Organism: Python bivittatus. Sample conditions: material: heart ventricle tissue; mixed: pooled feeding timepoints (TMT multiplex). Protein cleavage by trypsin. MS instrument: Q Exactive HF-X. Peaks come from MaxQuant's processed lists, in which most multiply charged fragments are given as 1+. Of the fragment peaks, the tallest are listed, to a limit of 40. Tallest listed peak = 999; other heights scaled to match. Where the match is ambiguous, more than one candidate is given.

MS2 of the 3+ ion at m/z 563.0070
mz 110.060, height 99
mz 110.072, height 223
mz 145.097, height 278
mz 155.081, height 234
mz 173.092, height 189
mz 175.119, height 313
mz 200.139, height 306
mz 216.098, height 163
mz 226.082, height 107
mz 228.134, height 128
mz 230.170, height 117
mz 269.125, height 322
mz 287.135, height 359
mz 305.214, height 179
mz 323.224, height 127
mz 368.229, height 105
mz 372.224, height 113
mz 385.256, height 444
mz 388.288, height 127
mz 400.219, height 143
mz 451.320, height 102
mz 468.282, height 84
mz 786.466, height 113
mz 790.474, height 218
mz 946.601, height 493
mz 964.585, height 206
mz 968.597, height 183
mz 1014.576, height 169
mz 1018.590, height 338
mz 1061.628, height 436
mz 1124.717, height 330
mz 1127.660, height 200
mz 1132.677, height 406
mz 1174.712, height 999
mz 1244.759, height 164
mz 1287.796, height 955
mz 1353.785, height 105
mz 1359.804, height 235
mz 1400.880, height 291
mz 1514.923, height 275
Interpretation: ATNLLLDK(tmtpro)EPLR
Reliability: 99%
Mass error: -0.5 ppm; Bond coverage: 8 of 11; Source protein: Peroxiredoxin-5 (PRDX5, A0A9F2R2Y3); Protein positions: 108-119; Taxon: Python bivittatus; Measured neutral mass: 1685.999 Da; Residues the ladder does not order: A1-T2, K8-E9, P10-L11
Fragment ions:
175.119,y1
385.256,y3
946.601,y5
1061.628,y6
1174.712,y7
1287.796,y8
1400.880,y9
1514.923,y10
173.092,b2
287.135,b3
400.219,b4
368.229,y3-NH3
155.081,b2-H2O
269.125,b3-H2O
145.097,a2
372.224,a4
200.139,internal-NL-CO
216.098,internal-TN
228.134,internal-NL
305.214,cleaved tag